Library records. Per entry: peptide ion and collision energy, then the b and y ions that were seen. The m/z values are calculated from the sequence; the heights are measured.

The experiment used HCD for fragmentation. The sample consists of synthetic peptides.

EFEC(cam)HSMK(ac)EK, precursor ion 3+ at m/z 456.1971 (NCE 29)
147.113|33 = y1,
276.155|16 = y2,
277.118|5 = b2,
401.200|75 = y6^2,
446.261|31 = y3,
481.215|100 = y7^2,
545.736|61 = y8^2,
577.301|27 = y4,
619.271|19 = y9^2,
664.333|85 = y5,
801.392|28 = y6,
961.423|2 = y7

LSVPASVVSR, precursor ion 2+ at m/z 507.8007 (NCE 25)
201.123|9 = b2,
300.192|3 = b3,
358.208|81 = y7^2,
361.219|2 = y3,
407.743|25 = y8^2,
460.288|1 = y4,
547.320|6 = y5,
618.357|5 = y6,
715.410|100 = y7,
814.478|6 = y8,
901.510|5 = y9

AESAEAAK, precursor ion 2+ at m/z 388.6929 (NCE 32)
147.113|44 = y1,
201.087|40 = b2,
218.150|26 = y2,
288.119|26 = b3,
289.187|40 = y3,
359.156|24 = b4,
418.230|20 = y4,
489.267|15 = y5,
576.299|100 = y6,
705.341|12 = y7

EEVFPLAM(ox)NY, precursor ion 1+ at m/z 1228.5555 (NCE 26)
259.092|1 = b2,
296.124|2 = y2,
358.161|5 = b3,
443.159|6 = y3,
505.229|4 = b4,
514.197|6 = y4,
602.282|3 = b5,
715.366|5 = b6,
724.333|100 = y6,
786.403|12 = b7,
871.402|20 = y7,
933.439|7 = b8,
970.470|2 = y8,
1047.482|3 = b9

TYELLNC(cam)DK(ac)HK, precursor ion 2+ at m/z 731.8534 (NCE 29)
147.113|13 = y1,
265.118|76 = b2,
284.172|14 = y2,
394.161|79 = b3,
422.193|4 = y6^2,
454.277|16 = y3,
478.735|9 = y7^2,
507.245|32 = b4,
535.277|17 = y8^2,
569.304|13 = y4,
599.798|33 = y9^2,
620.329|2 = b5,
681.330|15 = y10^2,
729.335|24 = y5,
734.372|2 = b6,
843.378|100 = y6,
956.462|86 = y7,
1069.546|53 = y8,
1198.589|45 = y9

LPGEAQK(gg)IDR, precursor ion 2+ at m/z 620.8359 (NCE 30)
175.119|6 = y1,
211.144|3 = b2,
268.166|1 = b3,
290.146|3 = y2,
397.208|2 = b4,
403.230|2 = y3,
468.245|1 = b5,
487.257|1 = y7^2,
515.767|3 = y8^2,
564.294|100 = y9^2,
645.368|6 = y4,
773.426|5 = y5,
838.442|1 = b7,
844.464|10 = y6,
973.506|3 = y7,
1030.528|19 = y8,
1066.553|1 = b9,
1127.580|5 = y9

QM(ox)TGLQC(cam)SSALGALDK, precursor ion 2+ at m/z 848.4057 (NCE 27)
147.113|16 = y1,
262.140|27 = y2,
276.101|20 = b2,
375.224|32 = y3,
377.149|4 = b3,
446.261|13 = y4,
503.282|58 = y5,
547.254|15 = b5,
575.282|9 = y11^2,
616.366|32 = y6,
675.313|9 = b6,
687.404|16 = y7,
710.859|20 = y14^2,
774.436|20 = y8,
784.376|5 = y15^2,
861.468|40 = y9,
1021.498|100 = y10,
1149.557|75 = y11,
1262.641|15 = y12,
1319.662|30 = y13,
1420.710|49 = y14

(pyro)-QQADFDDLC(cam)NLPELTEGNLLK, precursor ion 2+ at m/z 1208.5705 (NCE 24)
147.113|3 = y1,
240.098|2 = b2,
260.197|3 = y2,
311.135|2 = b3,
373.281|3 = y3,
426.162|13 = b4,
487.324|1 = y4,
544.345|8 = y5,
573.230|14 = b5,
673.388|8 = y6,
688.257|5 = b6,
774.436|14 = y7,
803.284|17 = b7,
887.520|5 = y8,
916.368|15 = b8,
995.993|2 = y17^2,
1016.562|2 = y9,
1053.507|1 = y18^2,
1076.399|3 = b9,
1113.615|100 = y10,
1226.699|12 = y11,
1303.526|67 = b11,
1340.742|11 = y12,
1500.773|13 = y13,
1613.857|3 = y14,
1728.884|2 = y15,
1843.911|2 = y16

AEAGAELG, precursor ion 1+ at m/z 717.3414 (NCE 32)
189.123|14 = y2,
201.087|75 = b2,
272.124|35 = b3,
318.166|6 = y3,
329.146|100 = b4,
389.203|3 = y4,
400.183|48 = b5,
517.262|6 = y6,
529.225|54 = b6,
642.309|10 = b7

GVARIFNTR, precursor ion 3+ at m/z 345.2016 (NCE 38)
157.097|14 = b2,
175.119|56 = y1,
276.167|18 = y2,
384.235|18 = b4,
390.210|34 = y3,
403.735|8 = y6^2,
430.243|5 = b8^2,
439.254|100 = y7^2,
488.788|2 = y8^2,
497.319|2 = b5,
537.278|64 = y4,
650.362|59 = y5

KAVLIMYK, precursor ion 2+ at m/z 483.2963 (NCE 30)
147.113|47 = y1,
200.139|10 = b2,
299.208|10 = b3,
310.176|42 = y2,
412.292|8 = b4,
441.217|41 = y3,
525.376|15 = b5,
554.301|29 = y4,
656.416|19 = b6,
667.385|41 = y5,
766.453|65 = y6,
819.480|8 = b7,
837.490|100 = y7

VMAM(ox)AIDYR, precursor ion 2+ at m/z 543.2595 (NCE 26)
175.119|7 = y1,
231.116|37 = b2,
302.153|12 = b3,
338.182|52 = y2,
392.687|8 = y6^2,
428.205|28 = y7^2,
449.189|7 = b4,
453.209|17 = y3,
493.725|20 = y8^2,
520.226|5 = b5,
566.293|17 = y4,
633.310|3 = b6,
637.330|47 = y5,
748.337|5 = b7,
784.366|27 = y6,
855.403|100 = y7,
986.443|14 = y8

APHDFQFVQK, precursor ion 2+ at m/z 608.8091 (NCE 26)
147.113|4 = y1,
169.097|2 = b2,
275.171|4 = y2,
306.156|3 = b3,
374.240|1 = y3,
421.183|1 = b4,
521.308|2 = y4,
524.764|100 = y8^2,
573.291|16 = y9^2,
649.367|1 = y5,
796.435|4 = y6,
843.378|2 = b7,
911.462|7 = y7,
942.447|4 = b8,
1048.521|6 = y8,
1070.505|2 = b9